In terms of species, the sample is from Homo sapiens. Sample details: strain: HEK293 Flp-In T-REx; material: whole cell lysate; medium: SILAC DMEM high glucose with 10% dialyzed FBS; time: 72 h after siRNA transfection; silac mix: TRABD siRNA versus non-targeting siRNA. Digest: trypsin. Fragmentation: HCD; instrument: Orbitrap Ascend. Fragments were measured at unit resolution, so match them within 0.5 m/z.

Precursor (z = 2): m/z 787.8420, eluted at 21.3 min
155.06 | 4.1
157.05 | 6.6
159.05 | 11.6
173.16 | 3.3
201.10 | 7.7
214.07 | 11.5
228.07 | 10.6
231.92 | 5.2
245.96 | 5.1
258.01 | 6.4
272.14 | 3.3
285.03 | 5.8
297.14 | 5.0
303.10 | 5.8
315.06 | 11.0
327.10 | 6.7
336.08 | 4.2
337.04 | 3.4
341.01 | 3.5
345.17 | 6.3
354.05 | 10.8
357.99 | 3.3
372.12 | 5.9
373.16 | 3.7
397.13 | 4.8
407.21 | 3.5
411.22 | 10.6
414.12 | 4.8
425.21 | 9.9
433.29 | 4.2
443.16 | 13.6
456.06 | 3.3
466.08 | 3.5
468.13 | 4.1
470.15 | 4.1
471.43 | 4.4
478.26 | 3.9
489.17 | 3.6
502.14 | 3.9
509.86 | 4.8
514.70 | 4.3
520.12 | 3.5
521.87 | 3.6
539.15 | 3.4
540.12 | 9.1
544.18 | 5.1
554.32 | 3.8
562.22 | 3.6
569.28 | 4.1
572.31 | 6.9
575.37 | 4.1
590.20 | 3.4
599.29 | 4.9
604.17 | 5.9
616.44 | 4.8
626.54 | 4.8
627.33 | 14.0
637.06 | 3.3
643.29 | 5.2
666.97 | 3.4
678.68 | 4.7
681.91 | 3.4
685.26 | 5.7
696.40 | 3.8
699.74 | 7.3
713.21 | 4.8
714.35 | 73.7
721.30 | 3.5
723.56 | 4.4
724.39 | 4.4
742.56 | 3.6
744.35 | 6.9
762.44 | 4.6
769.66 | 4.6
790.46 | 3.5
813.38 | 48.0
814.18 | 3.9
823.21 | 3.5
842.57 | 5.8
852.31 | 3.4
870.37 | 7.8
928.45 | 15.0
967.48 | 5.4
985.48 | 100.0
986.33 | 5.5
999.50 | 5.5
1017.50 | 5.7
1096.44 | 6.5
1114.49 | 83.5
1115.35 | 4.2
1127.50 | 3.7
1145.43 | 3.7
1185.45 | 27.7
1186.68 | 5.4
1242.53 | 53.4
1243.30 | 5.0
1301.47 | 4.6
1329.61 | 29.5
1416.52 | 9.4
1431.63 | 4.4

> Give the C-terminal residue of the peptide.
It is proline (P).

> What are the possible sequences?
SASSGAEGDVSSER[Label:13C(6)15N(4)]EP (99%)

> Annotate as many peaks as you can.
159.05 b(2), 228.07 b(3)-H2O, 315.06 b(4)-H2O, 372.12 b(5)-H2O, 411.22 y(3), 433.29 a(6), 443.16 b(6)-H2O, 540.12 y(4), 562.22 a(7), 572.31 b(7)-H2O, 590.20 b(7), 627.33 y(5), 696.40 y(6)-H2O, 714.35 y(6), 813.38 y(7), 928.45 y(8), 967.48 y(9)-H2O, 985.48 y(9), 986.33 y(9) M+1, 1017.50 b(12)-H2O, 1096.44 y(10)-H2O, 1114.49 y(10), 1115.35 y(10) M+1, 1185.45 y(11), 1242.53 y(12), 1329.61 y(13), 1416.52 y(14), 1431.63 a(15)

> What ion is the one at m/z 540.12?
That's y(4) at m/z 540.12, in other words the last 4 residues (EREP), charge 1+.